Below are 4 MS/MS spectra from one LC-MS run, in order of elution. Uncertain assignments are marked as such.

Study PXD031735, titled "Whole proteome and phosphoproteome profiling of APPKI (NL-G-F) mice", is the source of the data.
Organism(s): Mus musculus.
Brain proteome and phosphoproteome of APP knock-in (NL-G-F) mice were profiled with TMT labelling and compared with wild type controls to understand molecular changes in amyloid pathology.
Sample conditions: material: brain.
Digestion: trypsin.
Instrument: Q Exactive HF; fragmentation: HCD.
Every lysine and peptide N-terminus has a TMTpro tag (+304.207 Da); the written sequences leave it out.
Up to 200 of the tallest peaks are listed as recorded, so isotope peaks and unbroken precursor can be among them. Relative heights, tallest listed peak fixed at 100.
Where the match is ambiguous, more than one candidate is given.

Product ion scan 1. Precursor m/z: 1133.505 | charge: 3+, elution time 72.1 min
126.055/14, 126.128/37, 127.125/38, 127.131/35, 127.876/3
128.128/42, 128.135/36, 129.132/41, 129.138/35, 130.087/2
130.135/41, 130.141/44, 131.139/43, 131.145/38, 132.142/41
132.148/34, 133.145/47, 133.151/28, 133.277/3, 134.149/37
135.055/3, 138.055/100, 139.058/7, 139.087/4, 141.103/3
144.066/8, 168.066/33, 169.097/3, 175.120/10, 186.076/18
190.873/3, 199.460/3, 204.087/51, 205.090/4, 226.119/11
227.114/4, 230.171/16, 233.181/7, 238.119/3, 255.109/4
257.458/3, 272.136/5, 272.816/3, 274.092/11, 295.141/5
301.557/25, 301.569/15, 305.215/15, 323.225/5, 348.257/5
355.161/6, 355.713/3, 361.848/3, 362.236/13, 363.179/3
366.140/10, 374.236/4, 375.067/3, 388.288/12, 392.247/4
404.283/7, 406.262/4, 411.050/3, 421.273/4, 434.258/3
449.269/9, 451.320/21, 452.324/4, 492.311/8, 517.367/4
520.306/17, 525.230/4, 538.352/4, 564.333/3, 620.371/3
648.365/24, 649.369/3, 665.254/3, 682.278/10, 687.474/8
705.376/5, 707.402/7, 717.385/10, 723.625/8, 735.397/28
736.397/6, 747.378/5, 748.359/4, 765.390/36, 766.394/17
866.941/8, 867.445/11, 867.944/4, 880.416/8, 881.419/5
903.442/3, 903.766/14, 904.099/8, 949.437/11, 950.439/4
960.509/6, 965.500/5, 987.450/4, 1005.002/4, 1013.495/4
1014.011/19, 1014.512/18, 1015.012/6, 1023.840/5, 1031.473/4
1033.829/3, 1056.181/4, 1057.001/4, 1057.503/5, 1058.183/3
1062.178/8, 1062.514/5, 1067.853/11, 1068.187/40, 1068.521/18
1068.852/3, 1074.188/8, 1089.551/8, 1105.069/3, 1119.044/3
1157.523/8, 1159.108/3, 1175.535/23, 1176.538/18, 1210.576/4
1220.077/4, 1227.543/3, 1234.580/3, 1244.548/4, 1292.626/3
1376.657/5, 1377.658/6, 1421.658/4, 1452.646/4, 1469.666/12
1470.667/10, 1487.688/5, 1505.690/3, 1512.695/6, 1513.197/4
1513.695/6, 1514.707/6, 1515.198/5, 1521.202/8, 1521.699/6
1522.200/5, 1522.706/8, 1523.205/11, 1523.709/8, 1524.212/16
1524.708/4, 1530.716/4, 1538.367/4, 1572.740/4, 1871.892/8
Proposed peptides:
#1 GSAQSPQETGEISRPQS(+79.97)PES(+79.97)DRDIFGAS isolated at M+1 - 90%
#2 GSAQSPQETGEIS(+79.97)RPQSPES(+79.97)DRDIFGAS isolated at M+1 - 5%
Localization is not certain.
Bonds covered: 11 of 27 | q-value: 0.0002 | Taxon: Mus musculus
Ion assignments, taking the likeliest candidate:
- 126.128: reporter
- 127.125: reporter
- 127.131: reporter
- 128.128: reporter
- 128.135: reporter
- 129.132: reporter
- 129.138: reporter
- 130.135: reporter
- 130.141: reporter
- 131.139: reporter
- 131.145: reporter
- 132.142: reporter
- 132.148: reporter
- 133.145: reporter
- 133.151: reporter
- 134.149: reporter
- 305.215: cleaved tag
- 355.161: PQE internal
- 362.236: b1
- 421.273: a2
- 449.269: b2
- 492.311: a3
- 520.306: b3
- 620.371: a4
- 648.365: b4
- 649.369: b4 iso1
- 707.402: a5
- 717.385: b5-18
- 735.397: b5
- 736.397: b5 iso1
- 747.378: y7-18
- 748.359: y7-17
- 765.390: y7
- 766.394: y7 iso1
- 866.941: b14(2+)
- 867.445: b14(2+) iso1
- 867.944: b14(2+) iso2
- 880.416: y8
- 881.419: y8 iso1
- 949.437: y9-98
- 950.439: y9-98 iso1
- 960.509: b7
- 1014.011: b17-98(2+)
- 1014.512: b17-98(2+) iso1
- 1015.012: b17-98(2+) iso2
- 1089.551: b8
- 1175.535: y11-98
- 1176.538: y11-98 iso1
- 1376.657: b11
- 1377.658: b11 iso1

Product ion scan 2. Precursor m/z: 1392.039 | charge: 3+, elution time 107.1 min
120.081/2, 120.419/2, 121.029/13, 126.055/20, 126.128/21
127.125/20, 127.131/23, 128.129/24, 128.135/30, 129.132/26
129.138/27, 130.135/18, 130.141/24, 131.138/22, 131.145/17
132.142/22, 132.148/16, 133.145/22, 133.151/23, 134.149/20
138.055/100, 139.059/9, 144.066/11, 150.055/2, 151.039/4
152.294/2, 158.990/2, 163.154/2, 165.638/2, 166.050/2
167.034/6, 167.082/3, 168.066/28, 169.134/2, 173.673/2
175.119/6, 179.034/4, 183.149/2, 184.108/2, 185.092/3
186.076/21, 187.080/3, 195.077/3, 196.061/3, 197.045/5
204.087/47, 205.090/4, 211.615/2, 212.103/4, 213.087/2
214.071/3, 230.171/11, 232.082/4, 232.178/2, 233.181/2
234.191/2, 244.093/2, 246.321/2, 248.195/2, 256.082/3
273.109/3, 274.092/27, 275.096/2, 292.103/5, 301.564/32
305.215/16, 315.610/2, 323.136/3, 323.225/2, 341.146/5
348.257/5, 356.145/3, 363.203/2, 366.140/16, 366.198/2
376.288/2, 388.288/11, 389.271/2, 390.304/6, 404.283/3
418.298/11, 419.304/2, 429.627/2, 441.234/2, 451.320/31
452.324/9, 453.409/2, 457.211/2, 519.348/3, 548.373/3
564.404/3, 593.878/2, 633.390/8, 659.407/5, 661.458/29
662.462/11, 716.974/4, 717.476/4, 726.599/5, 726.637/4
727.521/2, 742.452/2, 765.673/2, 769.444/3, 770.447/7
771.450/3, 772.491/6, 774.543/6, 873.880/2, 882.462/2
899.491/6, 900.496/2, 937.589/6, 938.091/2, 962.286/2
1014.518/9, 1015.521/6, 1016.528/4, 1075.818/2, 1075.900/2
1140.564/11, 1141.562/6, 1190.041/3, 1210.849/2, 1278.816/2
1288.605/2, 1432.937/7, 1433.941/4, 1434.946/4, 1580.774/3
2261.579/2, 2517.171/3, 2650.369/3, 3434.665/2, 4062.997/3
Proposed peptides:
#1 ITNHEDGS(+79.97)PVNEPNETT(+79.97)PLTEPEKLPLK isolated at M+2 - 35%
#2 ITNHEDGS(+79.97)PVN(+0.98)EPNET(+79.97)TPLTEPEKLPLK isolated at M+1 - 20%
#3 ITNHEDGS(+79.97)PVNEPNET(+79.97)TPLTEPEKLPLK isolated at M+2 - 15%
#4 ITNHEDGS(+79.97)PVNEPNETTPLT(+79.97)EPEKLPLK isolated at M+2 - 10%
Ion assignments, taking the likeliest candidate:
- 126.128: reporter
- 127.125: reporter
- 127.131: reporter
- 128.129: reporter
- 128.135: reporter
- 129.132: reporter
- 129.138: reporter
- 130.135: reporter
- 130.141: reporter
- 131.138: reporter
- 131.145: reporter
- 132.142: reporter
- 132.148: reporter
- 133.145: reporter
- 133.151: reporter
- 134.149: reporter
- 305.215: cleaved tag
- 323.136: NEP-18 internal
- 341.146: NEP internal
- 356.145: EPE internal
- 390.304: a1
- 418.298: b1
- 419.304: b1 iso1
- 441.234: PLTE internal
- 451.320: y1
- 452.324: y1 iso1
- 519.348: b2
- 564.404: y2
- 633.390: b3
- 659.407: PEK internal
- 661.458: y3
- 662.462: y3 iso1
- 716.974: y7(2+)
- 717.476: y7(2+) iso1
- 742.452: a4
- 770.447: b4
- 771.450: b4 iso1
- 772.491: y8-18(2+)
- 774.543: y4
- 882.462: b5-17
- 899.491: b5
- 900.496: b5 iso1
- 1014.518: b6
- 1015.521: b6 iso1
- 1016.528: b6 iso2
- 1140.564: b8-98
- 1141.562: b8-98 iso1
- 1432.937: y7
- 1433.941: y7 iso1
- 1434.946: y7 iso2

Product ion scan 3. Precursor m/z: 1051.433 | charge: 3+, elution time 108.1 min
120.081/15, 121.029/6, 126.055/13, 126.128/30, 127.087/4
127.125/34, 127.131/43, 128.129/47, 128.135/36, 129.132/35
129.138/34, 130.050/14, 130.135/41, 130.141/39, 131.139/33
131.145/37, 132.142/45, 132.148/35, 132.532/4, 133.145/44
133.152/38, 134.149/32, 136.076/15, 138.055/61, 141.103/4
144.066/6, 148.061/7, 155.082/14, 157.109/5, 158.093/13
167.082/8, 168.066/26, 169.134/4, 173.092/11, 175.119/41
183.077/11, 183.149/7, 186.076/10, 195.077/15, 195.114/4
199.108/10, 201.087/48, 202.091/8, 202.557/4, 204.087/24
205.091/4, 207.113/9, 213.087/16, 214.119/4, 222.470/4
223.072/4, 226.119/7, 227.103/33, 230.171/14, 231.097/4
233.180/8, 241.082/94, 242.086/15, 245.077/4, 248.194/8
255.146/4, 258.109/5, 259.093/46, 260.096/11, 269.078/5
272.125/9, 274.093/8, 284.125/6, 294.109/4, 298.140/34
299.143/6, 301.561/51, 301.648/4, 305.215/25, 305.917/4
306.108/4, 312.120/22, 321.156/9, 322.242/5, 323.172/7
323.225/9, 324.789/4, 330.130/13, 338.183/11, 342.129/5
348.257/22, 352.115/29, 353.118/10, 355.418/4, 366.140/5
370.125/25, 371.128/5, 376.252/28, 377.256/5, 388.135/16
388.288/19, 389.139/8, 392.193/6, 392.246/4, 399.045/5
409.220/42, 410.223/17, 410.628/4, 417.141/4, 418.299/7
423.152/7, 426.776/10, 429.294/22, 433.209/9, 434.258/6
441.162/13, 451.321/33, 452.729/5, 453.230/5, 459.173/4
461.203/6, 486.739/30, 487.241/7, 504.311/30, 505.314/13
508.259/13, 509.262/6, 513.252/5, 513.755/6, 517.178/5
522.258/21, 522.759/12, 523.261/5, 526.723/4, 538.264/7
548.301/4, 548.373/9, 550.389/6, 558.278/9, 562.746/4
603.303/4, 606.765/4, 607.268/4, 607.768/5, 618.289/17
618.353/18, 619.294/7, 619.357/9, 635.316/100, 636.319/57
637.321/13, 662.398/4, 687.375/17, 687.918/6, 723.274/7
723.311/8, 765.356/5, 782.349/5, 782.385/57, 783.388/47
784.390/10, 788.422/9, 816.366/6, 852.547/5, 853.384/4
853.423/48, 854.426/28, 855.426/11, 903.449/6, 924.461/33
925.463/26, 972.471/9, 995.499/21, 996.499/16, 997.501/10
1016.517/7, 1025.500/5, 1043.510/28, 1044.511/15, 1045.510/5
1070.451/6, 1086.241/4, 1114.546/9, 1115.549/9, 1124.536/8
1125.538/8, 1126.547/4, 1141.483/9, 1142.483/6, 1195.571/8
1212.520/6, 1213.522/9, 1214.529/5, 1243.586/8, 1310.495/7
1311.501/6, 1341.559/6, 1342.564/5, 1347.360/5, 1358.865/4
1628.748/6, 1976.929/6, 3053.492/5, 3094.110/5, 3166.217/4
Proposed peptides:
#1 AQNS(+79.97)TDS(+79.97)AAEEEEEAEAAAFPEAYR isolated at M+2 - 70%
#2 AQNST(+79.97)DS(+79.97)AAEEEEEAEAAAFPEAYR isolated at M+2 - 25%
Localization is not certain.
Taxon: Mus musculus
Ion assignments, taking the likeliest candidate:
- 120.081: imm F
- 126.128: reporter
- 127.125: reporter
- 127.131: reporter
- 128.129: reporter
- 128.135: reporter
- 129.132: reporter
- 129.138: reporter
- 130.135: reporter
- 130.141: reporter
- 131.139: reporter
- 131.145: reporter
- 132.142: reporter
- 132.148: reporter
- 133.145: reporter
- 133.152: reporter
- 134.149: reporter
- 136.076: imm Y
- 157.109: y1-18
- 158.093: y1-17
- 175.119: y1
- 214.119: AAA internal
- 272.125: AAE internal
- 298.140: PEA internal
- 299.143: PEA internal iso1
- 305.215: cleaved tag
- 312.120: AEE-18 internal
- 321.156: y2-17
- 330.130: AEE internal
- 338.183: y2
- 348.257: a1
- 370.125: EEE-18 internal
- 371.128: EEE-18 internal iso1
- 376.252: b1
- 377.256: b1 iso1
- 388.135: EEE internal
- 389.139: EEE internal iso1
- 392.193: y3-17
- 409.220: y3
- 410.223: y3 iso1
- 459.173: AEEE internal
- 461.203: PEAY internal
- 504.311: b2
- 505.314: b2 iso1
- 517.178: EEEE internal
- 538.264: y4
- 618.289: y5-17
- 618.353: b3
- 619.294: y5-17 iso1
- 619.357: b3 iso1
- 635.316: y5
- 636.319: y5 iso1
- 637.321: y5 iso2
- 687.375: b4-98
- 765.356: y6-17
- 782.385: y6
- 783.388: y6 iso1
- 784.390: y6 iso2
- 788.422: b5-98
- 853.423: y7
- 854.426: y7 iso1
- 855.426: y7 iso2
- 903.449: b6-98
- 924.461: y8
- 925.463: y8 iso1
- 995.499: y9
- 996.499: y9 iso1
- 997.501: y9 iso2
- 1070.451: b7-98
- 1124.536: y10
- 1125.538: y10 iso1
- 1126.547: y10 iso2
- 1141.483: b8-98
- 1142.483: b8-98 iso1
- 1195.571: y11
- 1212.520: b9-98
- 1213.522: b9-98 iso1
- 1214.529: b9-98 iso2
- 1310.495: b9
- 1311.501: b9 iso1
- 1341.559: b10-98
- 1342.564: b10-98 iso1

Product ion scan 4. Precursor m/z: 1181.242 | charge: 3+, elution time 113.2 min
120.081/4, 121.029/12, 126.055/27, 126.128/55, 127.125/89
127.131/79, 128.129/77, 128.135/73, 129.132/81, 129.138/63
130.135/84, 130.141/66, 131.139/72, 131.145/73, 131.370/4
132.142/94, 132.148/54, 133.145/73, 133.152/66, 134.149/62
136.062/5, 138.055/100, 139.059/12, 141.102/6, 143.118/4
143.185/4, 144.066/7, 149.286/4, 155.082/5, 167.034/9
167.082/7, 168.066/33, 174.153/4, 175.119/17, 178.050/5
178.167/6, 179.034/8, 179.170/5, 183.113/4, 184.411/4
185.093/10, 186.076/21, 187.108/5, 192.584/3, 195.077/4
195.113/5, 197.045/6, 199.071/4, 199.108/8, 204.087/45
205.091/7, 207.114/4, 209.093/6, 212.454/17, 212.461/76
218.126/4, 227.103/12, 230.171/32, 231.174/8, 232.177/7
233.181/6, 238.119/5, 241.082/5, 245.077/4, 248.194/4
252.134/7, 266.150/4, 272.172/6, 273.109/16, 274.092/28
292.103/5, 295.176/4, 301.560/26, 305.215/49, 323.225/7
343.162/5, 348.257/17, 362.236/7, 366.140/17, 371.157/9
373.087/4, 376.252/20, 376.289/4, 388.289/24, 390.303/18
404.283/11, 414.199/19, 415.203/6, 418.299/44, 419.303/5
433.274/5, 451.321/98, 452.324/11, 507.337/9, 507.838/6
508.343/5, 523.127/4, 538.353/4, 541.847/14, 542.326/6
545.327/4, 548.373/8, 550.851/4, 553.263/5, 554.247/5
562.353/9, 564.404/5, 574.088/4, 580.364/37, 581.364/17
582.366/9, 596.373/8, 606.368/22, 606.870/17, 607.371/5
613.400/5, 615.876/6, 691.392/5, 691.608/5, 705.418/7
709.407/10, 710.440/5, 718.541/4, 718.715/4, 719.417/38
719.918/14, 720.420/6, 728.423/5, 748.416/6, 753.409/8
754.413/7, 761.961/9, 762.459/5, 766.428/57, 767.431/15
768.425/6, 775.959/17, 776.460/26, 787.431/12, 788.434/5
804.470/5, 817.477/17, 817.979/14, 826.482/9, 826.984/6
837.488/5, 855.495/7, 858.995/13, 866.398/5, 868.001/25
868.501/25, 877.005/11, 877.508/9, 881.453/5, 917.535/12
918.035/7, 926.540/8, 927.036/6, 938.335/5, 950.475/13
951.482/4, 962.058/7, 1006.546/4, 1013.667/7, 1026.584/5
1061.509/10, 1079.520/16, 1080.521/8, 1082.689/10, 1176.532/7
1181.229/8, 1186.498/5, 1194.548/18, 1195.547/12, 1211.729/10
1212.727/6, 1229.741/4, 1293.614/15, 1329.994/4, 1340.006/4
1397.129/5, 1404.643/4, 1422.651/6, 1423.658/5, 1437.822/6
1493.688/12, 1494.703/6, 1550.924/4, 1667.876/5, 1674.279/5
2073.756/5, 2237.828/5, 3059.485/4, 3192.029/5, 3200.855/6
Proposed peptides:
#1 LYKSEPELT(+79.97)TVAEVDES(+79.97)N(+0.98)GEEK isolated at M+1 - 90%
Bonds covered: 10 of 21 | Taxon: Mus musculus
Ion assignments:
- 126.128: reporter
- 127.125: reporter
- 127.131: reporter
- 128.129: reporter
- 128.135: reporter
- 129.132: reporter
- 129.138: reporter
- 130.135: reporter
- 130.141: reporter
- 131.139: reporter
- 131.145: reporter
- 132.142: reporter
- 132.148: reporter
- 133.145: reporter
- 133.152: reporter
- 134.149: reporter
- 305.215: cleaved tag
- 390.303: a1
- 418.299: b1
- 419.303: b1 iso1
- 451.321: y1
- 452.324: y1 iso1
- 507.337: b3(2+)
- 507.838: b3(2+) iso1
- 508.343: b3(2+) iso2
- 541.847: b4-18(2+)
- 550.851: b4(2+)
- 562.353: y2-18
- 580.364: y2
- 581.364: y2 iso1
- 582.366: y2 iso2
- 606.368: b5-18(2+)
- 606.870: b5-18(2+) iso1
- 607.371: b5-18(2+) iso2
- 691.392: y3-18
- 709.407: y3
- 719.417: b7-18(2+)
- 719.918: b7-18(2+) iso1
- 720.420: b7-18(2+) iso2
- 728.423: b7(2+)
- 748.416: y4-18
- 766.428: y4
- 767.431: y4 iso1
- 775.959: b8-18(2+)
- 776.460: b8-18(2+) iso1
- 826.482: b9-98(2+)
- 826.984: b9-98(2+) iso1
- 877.005: b10-98(2+)
- 877.508: b10-98(2+) iso1
- 881.453: y5
- 926.540: b11-98(2+)
- 927.036: b11-98(2+) iso1
- 950.475: y6-98
- 951.482: y6-98 iso1
- 962.058: b12-98(2+)
- 1013.667: b3
- 1026.584: b13-98(2+)
- 1079.520: y7-98
- 1080.521: y7-98 iso1
- 1082.689: b4-18
- 1194.548: y8-98
- 1195.547: y8-98 iso1
- 1211.729: b5-18
- 1212.727: b5-18 iso1
- 1229.741: b5
- 1293.614: y9-98
- 1422.651: y10-98
- 1423.658: y10-98 iso1
- 1437.822: b7-18
- 1493.688: y11-98
- 1494.703: y11-98 iso1
- 1550.924: b8-18